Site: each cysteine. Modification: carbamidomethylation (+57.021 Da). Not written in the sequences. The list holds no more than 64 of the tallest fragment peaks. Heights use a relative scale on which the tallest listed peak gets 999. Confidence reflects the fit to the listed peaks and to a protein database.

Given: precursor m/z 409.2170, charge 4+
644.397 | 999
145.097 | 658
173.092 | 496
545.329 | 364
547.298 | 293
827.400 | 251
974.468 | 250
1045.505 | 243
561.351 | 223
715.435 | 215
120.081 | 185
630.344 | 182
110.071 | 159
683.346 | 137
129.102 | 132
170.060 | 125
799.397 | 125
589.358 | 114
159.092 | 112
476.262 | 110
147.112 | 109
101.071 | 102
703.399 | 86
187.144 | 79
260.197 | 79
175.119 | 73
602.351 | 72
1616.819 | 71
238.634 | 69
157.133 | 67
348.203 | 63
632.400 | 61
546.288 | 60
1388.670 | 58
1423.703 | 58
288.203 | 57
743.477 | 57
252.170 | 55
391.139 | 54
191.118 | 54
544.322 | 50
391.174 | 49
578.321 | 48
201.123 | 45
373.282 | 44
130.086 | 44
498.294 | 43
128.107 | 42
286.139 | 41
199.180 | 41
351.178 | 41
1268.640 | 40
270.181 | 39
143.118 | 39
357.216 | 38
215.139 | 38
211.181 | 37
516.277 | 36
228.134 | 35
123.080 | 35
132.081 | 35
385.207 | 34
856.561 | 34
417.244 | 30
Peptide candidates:
1. IRNWQEM[Oxidation]ATDIIK (prob. 65%)
2. IRNW[Oxidation]QEMATDIIK (prob. 20%)
The site of the modification is ambiguous.
Assigned peaks, taking the likeliest candidate: y1 (147.112), y2 (260.197), y3 (373.282), y3(2+) (187.144), y5 (589.358), b6 (827.400), b7 (974.468), b8 (1045.505), y1-H2O (129.102), y1-NH3 (130.086), imm Q (101.071), imm W (159.092)

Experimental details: organism=Nicotiana benthamiana. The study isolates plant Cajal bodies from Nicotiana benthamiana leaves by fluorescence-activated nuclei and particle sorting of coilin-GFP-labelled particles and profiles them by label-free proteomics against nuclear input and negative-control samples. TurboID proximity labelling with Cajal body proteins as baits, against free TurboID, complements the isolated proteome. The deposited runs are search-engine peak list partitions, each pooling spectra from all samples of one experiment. Protein cleavage by trypsin. Peaks come from MaxQuant's processed lists, in which most multiply charged fragments are given as 1+.